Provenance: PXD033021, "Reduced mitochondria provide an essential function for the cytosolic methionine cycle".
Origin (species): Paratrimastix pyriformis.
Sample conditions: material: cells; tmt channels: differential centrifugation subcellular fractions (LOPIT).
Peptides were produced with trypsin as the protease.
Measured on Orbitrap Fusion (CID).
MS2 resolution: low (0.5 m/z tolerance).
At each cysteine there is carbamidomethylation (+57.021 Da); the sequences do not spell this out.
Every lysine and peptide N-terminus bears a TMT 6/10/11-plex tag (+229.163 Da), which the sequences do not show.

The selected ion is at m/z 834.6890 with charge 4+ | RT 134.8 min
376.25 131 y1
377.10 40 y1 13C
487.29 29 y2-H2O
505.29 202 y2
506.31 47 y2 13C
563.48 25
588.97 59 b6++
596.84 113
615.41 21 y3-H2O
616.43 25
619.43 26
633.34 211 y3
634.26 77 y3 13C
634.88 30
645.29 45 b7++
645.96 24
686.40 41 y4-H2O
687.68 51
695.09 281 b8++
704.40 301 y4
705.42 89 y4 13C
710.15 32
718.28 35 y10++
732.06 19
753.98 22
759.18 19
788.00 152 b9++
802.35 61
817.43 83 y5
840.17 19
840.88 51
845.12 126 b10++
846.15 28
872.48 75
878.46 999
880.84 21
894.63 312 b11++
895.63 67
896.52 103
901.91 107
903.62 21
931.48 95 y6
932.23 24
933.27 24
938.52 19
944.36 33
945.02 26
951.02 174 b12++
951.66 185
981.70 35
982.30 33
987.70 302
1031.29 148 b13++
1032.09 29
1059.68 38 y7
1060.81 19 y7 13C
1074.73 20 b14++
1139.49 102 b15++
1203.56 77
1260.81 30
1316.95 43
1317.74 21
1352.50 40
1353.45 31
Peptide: KCDQADLVWNVICSEQNLAQEK
Match confidence: 0.99
PTMs: only the fixed ones
Elemental formula: C135[13C]12H238N35[15N]3O45S2
Calculated monoisotopic mass: 3334.7258 Da
Matched intensity: 50%
Cleavages seen: 16 of 21
Protein match: arginine--tRNA ligase (PAPYR_3916, A0ABQ8UKX4)
Location: 420-441
Species: Paratrimastix pyriformis
Neutral mass: 3334.727 Da
Order not fixed by the main ion series: K1-D6